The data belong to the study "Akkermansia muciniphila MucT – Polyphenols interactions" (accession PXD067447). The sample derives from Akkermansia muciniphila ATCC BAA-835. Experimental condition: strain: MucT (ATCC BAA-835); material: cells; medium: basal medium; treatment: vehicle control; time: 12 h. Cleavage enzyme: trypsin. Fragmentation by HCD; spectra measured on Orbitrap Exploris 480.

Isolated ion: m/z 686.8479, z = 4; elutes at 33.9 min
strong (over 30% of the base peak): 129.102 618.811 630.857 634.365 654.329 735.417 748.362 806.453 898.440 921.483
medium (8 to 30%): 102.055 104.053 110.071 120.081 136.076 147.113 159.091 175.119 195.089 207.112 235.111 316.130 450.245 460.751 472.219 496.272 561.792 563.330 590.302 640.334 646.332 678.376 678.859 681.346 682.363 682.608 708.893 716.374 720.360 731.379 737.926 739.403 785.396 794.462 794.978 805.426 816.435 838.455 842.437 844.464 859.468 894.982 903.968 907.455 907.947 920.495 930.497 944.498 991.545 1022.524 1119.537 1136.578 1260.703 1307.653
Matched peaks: 175.119: y_1+ +R, 450.245: y_3+ +QF, 563.330: y_4+ +I, 634.365: y_5+ +A, 735.417: y_6+ +T, 806.453: y_7+ +A, 921.483: y_8+ +D, 1022.524: y_9+ +T, 1136.578: y_10+ +N, 195.089: b_2+ +GH, 920.495: b_8+, 460.751: b_8++, 991.545: b_9+ +A, 496.272: b_9++, 561.792: b_10++ +M, 590.302: b_11++ +G, 618.811: b_12++ +G, 1307.653: b_13+ +A, 654.329: b_13++, 748.362: b_15++ +MG, 1119.537: y_10-NH3+, 102.055: imm E, 104.053: imm M, 110.071: imm H, 120.081: imm F
Rank 1: GHIVREIDAMGGAMGLNTDATAIQFR
Estimated confidence: 0.99
Next best: none
Elemental formula: C116H190N36O37S2; Calculated mass: 2743.3534 Da; Explained intensity: 48%; Bond coverage: 17 of 25; From protein: tRNA uridine 5-carboxymethylaminomethyl modification enzyme MnmG (mnmG, B2UQB0); Measured neutral mass: 2743.362 Da